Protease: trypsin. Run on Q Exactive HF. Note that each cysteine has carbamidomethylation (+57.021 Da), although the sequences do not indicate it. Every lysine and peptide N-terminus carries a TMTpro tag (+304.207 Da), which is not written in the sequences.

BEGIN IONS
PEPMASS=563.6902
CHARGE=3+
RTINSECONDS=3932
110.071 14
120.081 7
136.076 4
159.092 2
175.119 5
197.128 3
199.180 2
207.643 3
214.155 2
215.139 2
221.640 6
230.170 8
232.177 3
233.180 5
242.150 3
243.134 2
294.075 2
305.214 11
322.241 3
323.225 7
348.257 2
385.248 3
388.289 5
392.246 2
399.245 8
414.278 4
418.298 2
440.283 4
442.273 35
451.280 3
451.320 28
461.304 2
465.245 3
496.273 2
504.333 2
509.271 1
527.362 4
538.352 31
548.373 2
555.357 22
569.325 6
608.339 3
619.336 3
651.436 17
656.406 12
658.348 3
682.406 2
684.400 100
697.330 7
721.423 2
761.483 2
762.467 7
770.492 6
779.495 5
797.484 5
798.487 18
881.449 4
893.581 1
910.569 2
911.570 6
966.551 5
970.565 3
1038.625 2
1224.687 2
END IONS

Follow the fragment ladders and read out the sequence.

Precursor at m/z 563.6902 and 3+, hence neutral mass 1688.049 Da.

For the y series, read from the C-terminus and start from water plus a proton (19.018):
y1 451.320: +432.302 = K(+304.21)
y2 538.352: +87.032 = S
y3 651.436: +113.084 = L/I
y4 779.495: +128.059 = Q
Spacing between the final y ion and MH+: 909.56 = a gap that this step does not resolve

For the b series, read from the N-terminus and start from a proton (1.007):
b1 442.273: +441.266 = H with the terminal +304.21
b2 555.357: +113.084 = L/I
b3 684.400: +129.043 = E
b4 797.484: +113.084 = L/I
b5 910.569: +113.085 = L/I
b6 1038.625: +128.056 = Q
From the final b ion to the whole peptide (MH+ minus water): 632.42 = a gap that this step does not resolve

The match is the peptide HLEILQLSK. Its calculated mass is 1688.048 Da. Note that the steps do not separate L from I.

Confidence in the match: confident
Peak annotations: {"110.071": "H immonium", "214.155": "int(LQ-CO)", "215.139": "int(LE-CO)", "221.640": "b_1++", "242.150": "int(LQ)", "243.134": "int(LE)", "305.214": "cleaved tag", "399.245": "b_4++", "414.278": "a_1", "442.273": "b_1", "451.320": "y_1", "527.362": "a_2", "538.352": "y_2", "555.357": "b_2", "651.436": "y_3", "656.406": "a_3", "684.400": "b_3", "761.483": "y_4-H2O", "762.467": "y_4-NH3", "779.495": "y_4", "797.484": "b_4", "910.569": "b_5", "1038.625": "b_6"}